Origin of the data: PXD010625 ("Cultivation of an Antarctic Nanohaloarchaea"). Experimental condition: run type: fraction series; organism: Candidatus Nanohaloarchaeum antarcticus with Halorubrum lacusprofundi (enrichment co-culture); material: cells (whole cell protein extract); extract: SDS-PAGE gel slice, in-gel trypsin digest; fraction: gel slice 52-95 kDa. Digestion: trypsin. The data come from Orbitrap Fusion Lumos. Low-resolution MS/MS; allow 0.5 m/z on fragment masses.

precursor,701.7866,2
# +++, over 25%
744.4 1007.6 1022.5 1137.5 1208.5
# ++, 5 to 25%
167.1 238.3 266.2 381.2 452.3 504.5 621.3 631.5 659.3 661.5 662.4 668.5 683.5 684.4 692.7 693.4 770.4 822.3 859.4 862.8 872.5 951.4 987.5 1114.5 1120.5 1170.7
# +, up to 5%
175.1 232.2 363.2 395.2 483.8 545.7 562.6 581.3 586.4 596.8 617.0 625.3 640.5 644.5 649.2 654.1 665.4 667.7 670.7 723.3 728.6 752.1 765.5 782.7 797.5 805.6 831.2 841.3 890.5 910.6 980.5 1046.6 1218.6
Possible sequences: {"H(cam)ADYDYEYGGR": "moderate, 80%", "(cam)-HADYDYEYGGR": "very low, 5%"}
These differ only in where the modification sits.
Fragment matches for the leading candidate:
* 1208.5 = y10
* 1137.5 = y9
* 744.4 = y6
* 1022.5 = y8
* 167.1 = a1
* 266.2 = b2
* 659.3 = b5
* 692.7 = precursor-18(2+)
* 859.4 = y7
* 951.4 = b7
* 381.2 = b3
* 452.3 = y4
* 238.3 = a2
* 1114.5 = b8
* 822.3 = b6
* 1120.5 = y9-17
* 232.2 = y2
* 363.2 = b3-18
* 581.3 = y5
* 175.1 = y1